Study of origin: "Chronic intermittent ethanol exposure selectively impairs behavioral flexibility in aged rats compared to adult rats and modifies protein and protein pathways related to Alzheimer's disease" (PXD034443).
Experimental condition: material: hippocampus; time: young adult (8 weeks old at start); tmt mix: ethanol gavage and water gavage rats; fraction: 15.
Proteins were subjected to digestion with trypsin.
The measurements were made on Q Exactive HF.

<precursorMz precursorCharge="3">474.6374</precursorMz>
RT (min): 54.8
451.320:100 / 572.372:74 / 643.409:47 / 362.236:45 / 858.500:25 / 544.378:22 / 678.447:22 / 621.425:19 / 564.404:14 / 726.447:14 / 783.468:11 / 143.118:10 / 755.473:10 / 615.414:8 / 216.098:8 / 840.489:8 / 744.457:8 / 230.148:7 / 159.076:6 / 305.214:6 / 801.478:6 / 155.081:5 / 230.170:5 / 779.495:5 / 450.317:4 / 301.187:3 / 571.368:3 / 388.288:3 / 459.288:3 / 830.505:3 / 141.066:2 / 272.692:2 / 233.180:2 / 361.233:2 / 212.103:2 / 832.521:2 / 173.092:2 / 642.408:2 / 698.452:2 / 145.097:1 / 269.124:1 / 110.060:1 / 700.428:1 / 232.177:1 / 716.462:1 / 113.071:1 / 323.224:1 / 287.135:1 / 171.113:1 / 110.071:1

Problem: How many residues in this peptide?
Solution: It has 9 residues.

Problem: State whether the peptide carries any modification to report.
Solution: Yes. Modification(s): a TMTpro tag on the N-terminus and a TMTpro tag on K9.

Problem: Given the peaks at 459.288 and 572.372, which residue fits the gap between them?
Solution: The match is leucine or isoleucine (L/I): gap 113.084, residue mass 113.084.

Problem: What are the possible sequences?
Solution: [TMTpro]-GPLATGGIK[TMTpro] - 0.99

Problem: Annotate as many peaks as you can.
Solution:
y1	451.320
y2	564.404
y3	621.425
y4	678.447
y5	779.495
b1	362.236
b2	459.288
b3	572.372
b4	643.409
b5	744.457
b6	801.478
b7	858.500
y6-H2O	832.521
b5-H2O	726.447
b6-H2O	783.468
b7-H2O	840.489
a3	544.378
a4	615.414
a5	716.462
a7	830.505
internal TG-H2O	141.066
internal GI-CO	143.118
internal AT-CO	145.097
internal AT-H2O	155.081
internal TG	159.076
internal GI	171.113
internal AT	173.092
internal TGG	216.098
internal ATGG	287.135
cleaved tag	305.214

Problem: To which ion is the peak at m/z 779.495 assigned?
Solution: The annotation at m/z 779.495 is y5, which stands for the last 5 residues (TGGIK), charge 1+.

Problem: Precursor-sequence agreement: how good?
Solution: m/z (calc) = 474.6372; error = +0.3 ppm.